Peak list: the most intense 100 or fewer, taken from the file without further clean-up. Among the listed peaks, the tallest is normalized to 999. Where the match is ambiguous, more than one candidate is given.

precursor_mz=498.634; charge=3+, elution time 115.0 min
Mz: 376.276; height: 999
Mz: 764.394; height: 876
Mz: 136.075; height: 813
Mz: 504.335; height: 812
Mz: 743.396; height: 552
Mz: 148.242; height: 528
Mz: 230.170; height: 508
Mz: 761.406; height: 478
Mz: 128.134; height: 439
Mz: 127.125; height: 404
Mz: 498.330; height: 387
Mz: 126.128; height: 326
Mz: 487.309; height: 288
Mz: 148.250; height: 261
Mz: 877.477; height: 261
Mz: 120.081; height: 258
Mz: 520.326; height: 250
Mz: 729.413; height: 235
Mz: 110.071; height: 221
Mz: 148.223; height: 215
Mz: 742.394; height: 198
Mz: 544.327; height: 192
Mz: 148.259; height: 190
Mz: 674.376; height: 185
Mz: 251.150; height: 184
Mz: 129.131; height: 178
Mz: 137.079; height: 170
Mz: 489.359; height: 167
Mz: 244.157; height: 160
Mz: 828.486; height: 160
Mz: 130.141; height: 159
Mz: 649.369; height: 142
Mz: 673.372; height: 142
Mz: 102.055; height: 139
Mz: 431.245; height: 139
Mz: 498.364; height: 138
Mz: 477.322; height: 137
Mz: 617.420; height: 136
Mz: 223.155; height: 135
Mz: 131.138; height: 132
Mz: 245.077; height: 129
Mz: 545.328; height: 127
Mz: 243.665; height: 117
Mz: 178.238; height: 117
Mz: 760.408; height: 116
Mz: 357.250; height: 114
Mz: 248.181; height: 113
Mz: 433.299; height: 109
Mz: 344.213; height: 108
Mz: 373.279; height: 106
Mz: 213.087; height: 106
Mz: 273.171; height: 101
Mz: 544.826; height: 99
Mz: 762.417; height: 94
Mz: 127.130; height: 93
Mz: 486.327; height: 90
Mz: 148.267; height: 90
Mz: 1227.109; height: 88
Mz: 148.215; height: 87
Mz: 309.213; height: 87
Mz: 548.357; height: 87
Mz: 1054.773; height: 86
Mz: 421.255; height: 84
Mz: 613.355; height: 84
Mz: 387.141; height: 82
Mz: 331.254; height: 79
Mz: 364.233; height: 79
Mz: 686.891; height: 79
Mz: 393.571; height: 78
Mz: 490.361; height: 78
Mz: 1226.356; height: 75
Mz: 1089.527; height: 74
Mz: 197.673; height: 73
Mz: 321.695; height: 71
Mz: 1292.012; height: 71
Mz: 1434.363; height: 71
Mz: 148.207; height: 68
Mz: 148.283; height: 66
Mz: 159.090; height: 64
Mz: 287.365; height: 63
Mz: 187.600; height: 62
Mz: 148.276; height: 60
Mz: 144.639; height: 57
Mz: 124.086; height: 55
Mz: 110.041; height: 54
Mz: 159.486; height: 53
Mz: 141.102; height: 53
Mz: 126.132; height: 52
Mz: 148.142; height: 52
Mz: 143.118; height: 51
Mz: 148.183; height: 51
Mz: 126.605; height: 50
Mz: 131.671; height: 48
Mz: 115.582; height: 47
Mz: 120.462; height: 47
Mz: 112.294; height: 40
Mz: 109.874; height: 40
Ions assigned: 376.276 y1 +K(tmt) | 504.335 y2 +Q | 617.420 y3 +L | 309.213 y3^2+ | 251.150 b2 +HL | 364.233 b3 +L | 421.255 b4 +G | 520.326 b5 +V | 649.369 b6 +E | 764.394 b7 +D | 877.477 b8 +L | 486.327 y2-H2O | 487.309 y2-NH3 | 244.157 y2-NH3^2+ | 223.155 a2 | 102.055 immonium E | 110.071 immonium H | 230.170 cleaved tag | 126.128 reporter | 126.132 reporter | 127.125 reporter | 127.130 reporter | 128.134 reporter | 129.131 reporter | 130.141 reporter | 131.138 reporter
Proposed sequence: HLLGVEDLLQK(tmt)
How sure: confident, 99%
PTMs: a TMT 6/10/11-plex tag on K11; Molecular formula: C65[13C]4H117N16[15N]O19; Monoisotopic mass: 1492.8816 Da; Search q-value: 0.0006; Protein match: Spectrin beta chain (SPTBN1, A0ABI7VQT8); Position in protein: 559-569; Taxon: Felis catus; Order taken from the database: H1-L2

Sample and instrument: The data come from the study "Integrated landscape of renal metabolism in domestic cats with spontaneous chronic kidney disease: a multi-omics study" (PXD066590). The sample was sourced from Felis catus. Experimental condition: material: kidney medulla. Enzyme: trypsin. The data come from Orbitrap Fusion Lumos.